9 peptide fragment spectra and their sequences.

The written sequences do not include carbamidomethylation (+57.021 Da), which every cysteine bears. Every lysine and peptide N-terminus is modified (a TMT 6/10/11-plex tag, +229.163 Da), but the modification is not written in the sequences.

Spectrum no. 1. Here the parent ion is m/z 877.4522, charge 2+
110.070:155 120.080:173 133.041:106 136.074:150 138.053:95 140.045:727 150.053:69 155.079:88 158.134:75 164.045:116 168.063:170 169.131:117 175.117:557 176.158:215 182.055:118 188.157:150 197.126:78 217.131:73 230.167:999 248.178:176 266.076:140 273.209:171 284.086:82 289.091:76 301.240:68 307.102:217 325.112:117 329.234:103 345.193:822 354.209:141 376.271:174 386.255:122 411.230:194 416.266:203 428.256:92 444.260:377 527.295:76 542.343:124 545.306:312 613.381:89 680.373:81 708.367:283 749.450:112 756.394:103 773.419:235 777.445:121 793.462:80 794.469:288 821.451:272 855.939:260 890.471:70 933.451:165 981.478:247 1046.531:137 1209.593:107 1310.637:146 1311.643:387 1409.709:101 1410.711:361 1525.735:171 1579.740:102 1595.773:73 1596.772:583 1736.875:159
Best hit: DVTYLCPFTGPVR (0.99)
Fragment ions: 120.080 (immonium F), 133.041 (immonium C(cam)), 136.074 (immonium Y), 175.117 (y1), 230.167 (intact tag), 345.193 (b1), 354.209 (y3-17), 411.230 (y4-17), 416.266 (a2), 428.256 (y4), 444.260 (b2), 527.295 (b3-18), 545.306 (b3), 680.373 (a4), 708.367 (b4), 756.394 (y7-17), 773.419 (y7), 821.451 (b5), 933.451 (y8), 981.478 (b6), 1046.531 (y9), 1209.593 (y10), 1310.637 (y11), 1409.709 (y12)

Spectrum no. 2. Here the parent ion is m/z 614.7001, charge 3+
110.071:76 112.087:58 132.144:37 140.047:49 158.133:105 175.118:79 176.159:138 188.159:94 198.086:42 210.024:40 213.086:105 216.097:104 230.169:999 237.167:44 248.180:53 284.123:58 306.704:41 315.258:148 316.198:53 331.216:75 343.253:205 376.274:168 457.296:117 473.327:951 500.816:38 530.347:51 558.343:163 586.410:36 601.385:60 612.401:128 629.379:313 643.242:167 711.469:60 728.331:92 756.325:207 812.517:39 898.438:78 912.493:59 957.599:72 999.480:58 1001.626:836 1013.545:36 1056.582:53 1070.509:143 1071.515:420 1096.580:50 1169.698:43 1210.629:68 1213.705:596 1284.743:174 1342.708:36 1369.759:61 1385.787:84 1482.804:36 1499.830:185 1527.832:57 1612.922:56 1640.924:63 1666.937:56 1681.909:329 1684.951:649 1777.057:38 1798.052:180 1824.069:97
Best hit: LNTAPDATTVRPK (0.99)
Fragment ions: 112.087 (immonium R-17), 198.086 (int. NT-18), 213.086 (int. PD), 216.097 (int. NT), 230.169 (intact tag), 237.167 (y2(2+)), 284.123 (int. APD), 306.704 (y3-17(2+)), 315.258 (a1), 343.253 (b1), 376.274 (y1), 457.296 (b2), 473.327 (y2), 530.347 (a3), 558.343 (b3), 601.385 (a4), 612.401 (y3-17), 629.379 (b4), 711.469 (y4-17), 812.517 (y5-17), 912.493 (b7), 1001.626 (y7), 1013.545 (b8), 1096.580 (b9-18), 1213.705 (y9), 1284.743 (y10), 1369.759 (b11), 1385.787 (y11), 1482.804 (y12-17), 1499.830 (y12)

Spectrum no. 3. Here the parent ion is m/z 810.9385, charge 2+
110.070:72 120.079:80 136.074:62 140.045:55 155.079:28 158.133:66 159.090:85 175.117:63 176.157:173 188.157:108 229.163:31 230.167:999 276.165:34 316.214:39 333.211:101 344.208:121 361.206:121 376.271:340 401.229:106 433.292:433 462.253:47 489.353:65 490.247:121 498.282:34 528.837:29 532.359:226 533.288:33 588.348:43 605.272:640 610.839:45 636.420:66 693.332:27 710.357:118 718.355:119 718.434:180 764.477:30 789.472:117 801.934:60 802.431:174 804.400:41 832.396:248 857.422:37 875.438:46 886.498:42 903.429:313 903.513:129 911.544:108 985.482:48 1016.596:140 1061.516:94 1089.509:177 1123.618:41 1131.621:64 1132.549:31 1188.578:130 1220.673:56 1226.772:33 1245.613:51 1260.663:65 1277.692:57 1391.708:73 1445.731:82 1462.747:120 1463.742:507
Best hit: MEDINAWVGK (0.99)
Fragment ions: 159.090 (immonium W), 230.167 (intact tag), 333.211 (a1), 361.206 (b1), 376.271 (y1), 433.292 (y2), 462.253 (a2), 490.247 (b2), 532.359 (y3), 605.272 (b3), 718.355 (b4), 718.434 (y4), 789.472 (y5), 801.934 (prec-18(2+)), 804.400 (a5), 832.396 (b5), 875.438 (a6), 903.429 (b6), 903.513 (y6), 1016.596 (y7), 1061.516 (a7), 1089.509 (b7), 1131.621 (y8), 1188.578 (b8), 1260.663 (y9)

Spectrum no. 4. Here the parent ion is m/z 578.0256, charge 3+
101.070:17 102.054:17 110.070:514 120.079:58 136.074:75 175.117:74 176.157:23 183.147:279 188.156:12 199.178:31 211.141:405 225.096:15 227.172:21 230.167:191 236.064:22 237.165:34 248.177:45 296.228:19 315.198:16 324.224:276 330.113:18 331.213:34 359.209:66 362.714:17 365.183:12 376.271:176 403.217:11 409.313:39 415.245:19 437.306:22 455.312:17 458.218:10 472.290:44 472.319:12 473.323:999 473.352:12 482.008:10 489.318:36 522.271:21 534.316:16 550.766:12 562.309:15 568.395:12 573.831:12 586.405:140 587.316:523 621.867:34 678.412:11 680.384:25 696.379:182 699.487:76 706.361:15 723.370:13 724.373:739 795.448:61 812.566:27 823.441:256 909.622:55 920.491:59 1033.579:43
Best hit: EIDHVPLLLPK (0.99)
Fragment ions: 102.054 (immonium E), 110.070 (immonium H), 183.147 (int. PL-28), 199.178 (int. LL-28), 211.141 (int. PL), 227.172 (int. LL), 230.167 (intact tag), 237.165 (y2(2+)), 324.224 (int. PLL), 331.213 (a1), 359.209 (b1), 376.271 (y1), 403.217 (b5-18(2+)), 437.306 (int. PLLL), 455.312 (y6(2+)), 472.290 (b2), 473.323 (y2), 568.395 (y3-18), 573.831 (b8(2+)), 586.405 (y3), 587.316 (b3), 696.379 (a4), 699.487 (y4), 706.361 (b4-18), 724.373 (b4), 795.448 (a5), 812.566 (y5), 823.441 (b5), 909.622 (y6), 920.491 (b6), 1033.579 (b7)

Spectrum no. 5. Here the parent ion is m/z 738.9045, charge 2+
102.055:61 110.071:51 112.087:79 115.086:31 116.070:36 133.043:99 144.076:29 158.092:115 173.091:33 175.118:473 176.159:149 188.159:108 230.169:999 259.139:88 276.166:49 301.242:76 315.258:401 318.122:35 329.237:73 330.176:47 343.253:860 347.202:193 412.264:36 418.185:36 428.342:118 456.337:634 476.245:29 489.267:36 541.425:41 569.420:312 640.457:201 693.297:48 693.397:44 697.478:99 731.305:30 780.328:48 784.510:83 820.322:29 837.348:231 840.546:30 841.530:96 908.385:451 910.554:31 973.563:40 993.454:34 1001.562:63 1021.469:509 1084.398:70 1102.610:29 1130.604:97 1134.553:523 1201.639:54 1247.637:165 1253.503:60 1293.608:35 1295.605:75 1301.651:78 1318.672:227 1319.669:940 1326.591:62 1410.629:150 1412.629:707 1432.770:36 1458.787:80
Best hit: LIIAGSGCEATR (0.99)
Fragment ions: 102.055 (immonium E), 112.087 (immonium R-17), 133.043 (immonium C(cam)), 158.092 (y1-17), 173.091 (int. AT), 175.118 (y1), 230.169 (intact tag), 259.139 (y2-17), 276.166 (y2), 315.258 (a1), 330.176 (y3-17), 343.253 (b1), 347.202 (y3), 428.342 (a2), 456.337 (b2), 476.245 (y4), 541.425 (a3), 569.420 (b3), 640.457 (b4), 693.297 (y6), 697.478 (b5), 780.328 (y7), 784.510 (b6), 820.322 (y8-17), 837.348 (y8), 841.530 (b7), 908.385 (y9), 973.563 (a8), 1001.562 (b8), 1021.469 (y10), 1102.610 (a9), 1130.604 (b9), 1134.553 (y11), 1201.639 (b10)

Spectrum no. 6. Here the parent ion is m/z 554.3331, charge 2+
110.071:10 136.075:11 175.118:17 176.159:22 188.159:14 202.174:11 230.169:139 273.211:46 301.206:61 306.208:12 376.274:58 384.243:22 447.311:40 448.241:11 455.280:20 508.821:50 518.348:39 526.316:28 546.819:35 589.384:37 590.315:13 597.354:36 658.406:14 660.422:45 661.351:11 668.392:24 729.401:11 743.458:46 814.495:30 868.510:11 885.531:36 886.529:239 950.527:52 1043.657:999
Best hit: M(ox)AAAAAK (0.90)
Fragment ions: 230.169 (intact tag), 376.274 (y1), 384.243 (b2-64), 447.311 (y2), 448.241 (b2), 455.280 (b3-64), 518.348 (y3), 526.316 (b4-64), 589.384 (y4), 590.315 (b4), 597.354 (b5-64), 660.422 (y5), 661.351 (b5), 668.392 (b6-64)

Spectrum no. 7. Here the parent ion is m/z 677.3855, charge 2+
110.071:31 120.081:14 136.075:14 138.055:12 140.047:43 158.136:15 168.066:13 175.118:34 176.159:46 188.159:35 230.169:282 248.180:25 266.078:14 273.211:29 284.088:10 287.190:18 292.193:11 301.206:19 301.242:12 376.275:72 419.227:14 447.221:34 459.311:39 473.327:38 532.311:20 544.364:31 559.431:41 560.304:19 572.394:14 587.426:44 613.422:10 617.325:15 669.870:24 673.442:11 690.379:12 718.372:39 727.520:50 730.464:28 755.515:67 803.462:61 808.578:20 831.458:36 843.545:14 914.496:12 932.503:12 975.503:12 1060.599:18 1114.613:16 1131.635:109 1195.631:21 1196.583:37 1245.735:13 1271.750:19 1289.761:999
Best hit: GCLGTIM(ox)K (0.90)
Fragment ions: 230.169 (intact tag), 287.190 (b1), 376.275 (y1), 419.227 (a2), 447.221 (b2), 459.311 (y2-64), 532.311 (a3), 560.304 (b3), 572.394 (y3-64), 617.325 (b4), 673.442 (y4-64), 690.379 (a5), 718.372 (b5), 730.464 (y5-64), 803.462 (a6), 831.458 (b6), 843.545 (y6-64), 914.496 (b7-64)

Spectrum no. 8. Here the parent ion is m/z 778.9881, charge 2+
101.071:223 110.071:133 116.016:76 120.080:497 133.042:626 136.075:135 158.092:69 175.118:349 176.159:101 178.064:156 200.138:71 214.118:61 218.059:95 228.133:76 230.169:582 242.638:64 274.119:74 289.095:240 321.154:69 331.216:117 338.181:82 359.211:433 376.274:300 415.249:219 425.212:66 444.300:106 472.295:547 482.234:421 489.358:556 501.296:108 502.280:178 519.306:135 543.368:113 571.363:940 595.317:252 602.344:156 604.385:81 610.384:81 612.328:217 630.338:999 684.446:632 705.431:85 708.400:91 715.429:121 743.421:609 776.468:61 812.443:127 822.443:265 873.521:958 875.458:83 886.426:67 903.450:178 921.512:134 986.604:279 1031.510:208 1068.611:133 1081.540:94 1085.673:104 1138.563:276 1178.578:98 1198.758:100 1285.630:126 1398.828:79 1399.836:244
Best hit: ELVLPATDLK (0.99)
Fragment ions: 230.169 (intact tag), 331.216 (a1), 359.211 (b1), 376.274 (y1), 444.300 (a2), 472.295 (b2), 489.358 (y2), 543.368 (a3), 571.363 (b3), 604.385 (y3), 684.446 (b4), 705.431 (y4), 776.468 (y5), 873.521 (y6), 986.604 (y7), 1068.611 (b8), 1085.673 (y8), 1198.758 (y9)

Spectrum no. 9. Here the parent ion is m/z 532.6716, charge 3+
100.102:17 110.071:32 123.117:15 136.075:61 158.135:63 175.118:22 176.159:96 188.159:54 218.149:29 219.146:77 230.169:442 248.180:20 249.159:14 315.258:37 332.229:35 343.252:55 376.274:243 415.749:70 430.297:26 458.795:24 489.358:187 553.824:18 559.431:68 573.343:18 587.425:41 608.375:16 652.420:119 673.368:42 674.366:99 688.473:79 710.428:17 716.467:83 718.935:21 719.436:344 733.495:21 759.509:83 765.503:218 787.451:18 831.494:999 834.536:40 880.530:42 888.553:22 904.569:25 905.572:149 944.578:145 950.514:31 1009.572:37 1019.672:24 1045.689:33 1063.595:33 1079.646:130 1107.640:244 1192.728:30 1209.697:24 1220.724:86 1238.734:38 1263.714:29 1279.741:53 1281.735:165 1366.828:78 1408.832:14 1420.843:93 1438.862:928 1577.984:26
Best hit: KEDLYLK (0.99)
Fragment ions: 136.075 (immonium Y), 230.169 (intact tag), 376.274 (y1), 489.358 (y2), 559.431 (a1), 587.425 (b1), 652.420 (y3), 688.473 (a2), 716.467 (b2), 765.503 (y4), 831.494 (b3), 880.530 (y5), 944.578 (b4), 1009.572 (y6), 1079.646 (a5), 1107.640 (b5), 1192.728 (a6), 1220.724 (b6)

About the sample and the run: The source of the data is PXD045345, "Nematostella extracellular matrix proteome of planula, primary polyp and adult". The sample was sourced from Nematostella vectensis. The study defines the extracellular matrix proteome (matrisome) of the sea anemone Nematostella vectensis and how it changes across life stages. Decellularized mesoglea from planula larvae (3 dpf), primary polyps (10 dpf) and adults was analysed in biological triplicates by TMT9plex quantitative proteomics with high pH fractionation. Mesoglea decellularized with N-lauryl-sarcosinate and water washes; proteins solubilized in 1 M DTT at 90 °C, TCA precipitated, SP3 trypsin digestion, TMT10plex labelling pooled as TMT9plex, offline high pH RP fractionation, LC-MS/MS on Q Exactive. Protease: trypsin. Spectrometer: Q Exactive.